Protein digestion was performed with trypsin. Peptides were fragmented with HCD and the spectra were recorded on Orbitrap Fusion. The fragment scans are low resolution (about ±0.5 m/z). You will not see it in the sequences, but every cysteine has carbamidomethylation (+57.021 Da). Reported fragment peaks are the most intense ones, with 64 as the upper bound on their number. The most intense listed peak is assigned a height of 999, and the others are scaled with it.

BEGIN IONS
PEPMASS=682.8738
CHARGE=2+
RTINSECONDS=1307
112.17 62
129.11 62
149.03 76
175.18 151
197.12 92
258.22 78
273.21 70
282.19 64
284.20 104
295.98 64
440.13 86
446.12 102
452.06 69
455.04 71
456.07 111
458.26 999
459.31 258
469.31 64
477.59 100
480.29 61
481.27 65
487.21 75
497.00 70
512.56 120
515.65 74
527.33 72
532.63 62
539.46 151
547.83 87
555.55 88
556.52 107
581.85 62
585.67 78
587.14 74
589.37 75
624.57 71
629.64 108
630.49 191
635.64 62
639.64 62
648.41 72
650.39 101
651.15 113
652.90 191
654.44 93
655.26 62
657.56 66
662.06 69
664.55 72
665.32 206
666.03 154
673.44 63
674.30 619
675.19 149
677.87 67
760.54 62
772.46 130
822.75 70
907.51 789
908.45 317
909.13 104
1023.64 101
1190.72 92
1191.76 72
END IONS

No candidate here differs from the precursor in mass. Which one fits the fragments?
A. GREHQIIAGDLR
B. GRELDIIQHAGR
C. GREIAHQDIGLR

It is C, GREIAHQDIGLR.

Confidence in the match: 99%
Assigned peaks:
175.18,y1 +R
458.26,y4 +IGL
654.44,y11^2
456.07,b4
527.33,b5 +A
907.51,b8 +HQD
539.46,b10^2 +IG
1190.72,b11 +L
440.13,y4-H2O
197.12,b2-NH3
674.30,precursor-H2O^2
459.31,y4 M+1
908.45,b8 M+1
1191.76,b11 M+1